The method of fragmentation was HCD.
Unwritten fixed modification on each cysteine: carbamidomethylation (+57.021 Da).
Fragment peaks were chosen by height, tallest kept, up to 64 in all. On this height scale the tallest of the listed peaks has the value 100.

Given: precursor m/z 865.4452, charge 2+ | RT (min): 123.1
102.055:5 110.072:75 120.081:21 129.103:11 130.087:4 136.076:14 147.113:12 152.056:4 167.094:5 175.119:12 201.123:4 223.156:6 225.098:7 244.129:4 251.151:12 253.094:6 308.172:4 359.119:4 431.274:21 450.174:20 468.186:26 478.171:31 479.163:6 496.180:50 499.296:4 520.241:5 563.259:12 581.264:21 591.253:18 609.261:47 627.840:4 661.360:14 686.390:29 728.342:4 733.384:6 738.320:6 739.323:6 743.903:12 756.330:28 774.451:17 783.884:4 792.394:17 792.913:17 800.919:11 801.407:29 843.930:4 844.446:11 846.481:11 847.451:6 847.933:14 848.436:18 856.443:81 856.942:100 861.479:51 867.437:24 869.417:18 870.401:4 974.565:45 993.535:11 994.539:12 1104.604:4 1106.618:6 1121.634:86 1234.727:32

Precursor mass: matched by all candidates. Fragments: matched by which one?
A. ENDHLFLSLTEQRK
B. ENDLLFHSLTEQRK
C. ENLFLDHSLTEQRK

Best fit: A
Per candidate, the matched b and y ions number 17 for A, 11 for B and 9 for C.

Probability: 99%
Identified fragments: {"147.113": "y1", "431.274": "y3", "661.360": "y5", "774.451": "y6", "861.479": "y7", "974.565": "y8", "1121.634": "y9", "1234.727": "y10", "686.390": "y11++", "743.903": "y12++", "800.919": "y13++", "359.119": "b3", "496.180": "b4", "609.261": "b5", "756.330": "b6", "869.417": "b7", "792.394": "b13++", "129.103": "y1-H2O", "130.087": "y1-NH3", "844.446": "y7-NH3", "1104.604": "y9-NH3", "478.171": "b4-H2O", "591.253": "b5-H2O", "738.320": "b6-H2O", "783.884": "b13-NH3++", "102.055": "a1", "468.186": "a4", "581.264": "a5", "856.443": "prec-H2O++", "856.942": "prec-NH3++", "201.123": "internal-LS", "223.156": "internal-HL-CO", "225.098": "internal-DH-CO", "251.151": "internal-HL", "253.094": "internal-DH", "110.072": "imm. H", "120.081": "imm. F"}